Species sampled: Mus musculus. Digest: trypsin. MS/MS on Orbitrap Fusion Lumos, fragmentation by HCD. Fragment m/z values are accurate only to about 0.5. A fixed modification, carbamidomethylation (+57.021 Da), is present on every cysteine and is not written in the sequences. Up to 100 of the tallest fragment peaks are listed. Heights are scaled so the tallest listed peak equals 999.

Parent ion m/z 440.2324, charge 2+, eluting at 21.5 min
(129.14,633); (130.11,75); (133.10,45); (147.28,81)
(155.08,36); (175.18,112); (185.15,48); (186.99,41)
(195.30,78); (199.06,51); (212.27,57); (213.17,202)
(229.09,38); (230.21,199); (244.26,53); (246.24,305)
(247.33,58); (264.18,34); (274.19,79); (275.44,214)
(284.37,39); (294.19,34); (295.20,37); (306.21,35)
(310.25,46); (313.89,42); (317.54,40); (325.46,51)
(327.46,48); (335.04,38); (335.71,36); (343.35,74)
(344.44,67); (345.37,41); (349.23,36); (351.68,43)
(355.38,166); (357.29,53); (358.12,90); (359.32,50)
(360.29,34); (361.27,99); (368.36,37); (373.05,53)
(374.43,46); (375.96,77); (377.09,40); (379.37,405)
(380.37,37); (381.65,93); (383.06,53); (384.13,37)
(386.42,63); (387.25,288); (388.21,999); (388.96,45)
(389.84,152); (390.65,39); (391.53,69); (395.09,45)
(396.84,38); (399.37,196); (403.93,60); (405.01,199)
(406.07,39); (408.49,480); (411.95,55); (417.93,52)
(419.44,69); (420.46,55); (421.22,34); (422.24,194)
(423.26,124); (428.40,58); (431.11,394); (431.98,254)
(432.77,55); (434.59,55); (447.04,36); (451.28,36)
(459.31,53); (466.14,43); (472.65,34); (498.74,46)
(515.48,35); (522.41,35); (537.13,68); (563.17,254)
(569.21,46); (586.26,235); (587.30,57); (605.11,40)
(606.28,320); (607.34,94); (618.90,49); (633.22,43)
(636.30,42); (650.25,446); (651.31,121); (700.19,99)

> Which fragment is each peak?
147.28 = y1, 275.44 = y2, 650.25 = y5, 230.21 = b2, 361.27 = b3, 129.14 = y1-H2O, 387.25 = y3-NH3, 212.27 = b2-H2O, 213.17 = b2-NH3, 431.11 = parent-H2O^2, 651.31 = y5 M+1

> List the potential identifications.
KTMDEKK
Confidence: 0.85
Other possibilities: TKLENM(+15.99)K (0.05)
The fragments do not clearly separate these candidates.